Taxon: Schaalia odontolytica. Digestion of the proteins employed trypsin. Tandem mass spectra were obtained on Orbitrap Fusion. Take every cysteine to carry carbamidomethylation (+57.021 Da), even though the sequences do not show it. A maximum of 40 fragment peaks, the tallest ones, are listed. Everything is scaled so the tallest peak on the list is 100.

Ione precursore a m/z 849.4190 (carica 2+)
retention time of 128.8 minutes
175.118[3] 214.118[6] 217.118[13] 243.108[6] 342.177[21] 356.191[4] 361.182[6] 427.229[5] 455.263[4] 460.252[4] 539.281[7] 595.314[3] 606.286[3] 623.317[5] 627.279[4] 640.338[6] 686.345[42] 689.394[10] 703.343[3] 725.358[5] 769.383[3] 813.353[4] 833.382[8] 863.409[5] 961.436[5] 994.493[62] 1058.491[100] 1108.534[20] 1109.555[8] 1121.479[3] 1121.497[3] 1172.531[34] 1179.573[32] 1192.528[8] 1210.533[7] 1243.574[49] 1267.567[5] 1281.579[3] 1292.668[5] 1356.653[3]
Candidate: VNQIANPQM(+15.99)PEVGER - confident, 99%
Modified residues: oxidation on M9 | Chemical formula: C70H116N22O25S | Matched intensity: 81% | Bond coverage: 11 of 14 | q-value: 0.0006 | Source protein: Polyribonucleotide nucleotidyltransferase (pnp, A0A6N2UAL8) | Protein positions: 645-659 | Protein's organism: Schaalia odontolytica | Precursor neutral mass: 1696.823 Da | Residues the ladder does not order: V1-N2, P10-E11, G13-E14
Annotation:
1058.491,y9
994.493,y9-CH4SO
1243.574,y11
686.345,y6
1172.531,y10
1179.573,y11-CH4SO
342.177,b3
1108.534,y10-CH4SO
833.382,y7
361.182,y3
243.108,internal-NQ
640.338,b6
214.118,b2
961.436,y8
427.229,internal-NQIA
623.317,b6-NH3
460.252,y4
356.191,internal-NQI
455.263,b4
1356.653,y12
175.118,y1
769.383,y7-CH4SO